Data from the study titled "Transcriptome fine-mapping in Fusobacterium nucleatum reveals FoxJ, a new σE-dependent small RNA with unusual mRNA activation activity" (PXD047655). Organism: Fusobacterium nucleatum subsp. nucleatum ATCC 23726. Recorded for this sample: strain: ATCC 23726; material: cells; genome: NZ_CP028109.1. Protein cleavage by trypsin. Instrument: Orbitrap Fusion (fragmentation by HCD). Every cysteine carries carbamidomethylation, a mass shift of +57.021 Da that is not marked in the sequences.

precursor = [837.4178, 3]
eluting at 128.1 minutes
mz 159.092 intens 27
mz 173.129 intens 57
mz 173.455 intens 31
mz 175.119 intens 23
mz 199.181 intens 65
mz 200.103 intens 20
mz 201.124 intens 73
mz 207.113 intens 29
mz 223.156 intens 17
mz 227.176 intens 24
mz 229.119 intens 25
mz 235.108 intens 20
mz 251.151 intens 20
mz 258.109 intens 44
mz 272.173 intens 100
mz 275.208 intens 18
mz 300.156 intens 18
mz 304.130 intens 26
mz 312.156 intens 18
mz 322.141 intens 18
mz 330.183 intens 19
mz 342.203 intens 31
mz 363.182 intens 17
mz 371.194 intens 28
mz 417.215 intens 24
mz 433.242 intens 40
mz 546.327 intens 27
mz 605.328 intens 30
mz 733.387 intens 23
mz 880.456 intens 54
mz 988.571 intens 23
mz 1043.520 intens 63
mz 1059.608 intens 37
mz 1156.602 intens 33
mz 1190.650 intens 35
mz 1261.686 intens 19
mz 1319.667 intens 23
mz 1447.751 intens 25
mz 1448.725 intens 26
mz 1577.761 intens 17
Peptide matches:
1. ISFSIQAWEEYLYFQSQDKK (fairly confident, 90%)
PTMs: none
Formula: C118H168N26O35
Mass error: +6.0 ppm
Bond coverage: 9 of 19
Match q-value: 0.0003
Source protein: Putative mRNA interferase YoeB (HMPREF0397_0683, D5RBU8)
Neutral mass: 2509.232 Da
Stretches of unproven order: I1-S2, F3-W8, S16-D18
What each peak is: 275.21 y(2), 605.33 y(5), 733.39 y(6), 880.46 y(7), 1043.52 y(8), 1156.60 y(9), 1319.67 y(10), 1577.76 y(12), 201.12 b(2), 330.18 b(3)-18, 417.22 b(4)-18, 173.13 a(2), 304.13 internal-SFS-18, 322.14 internal-SFS, 159.09 imm. W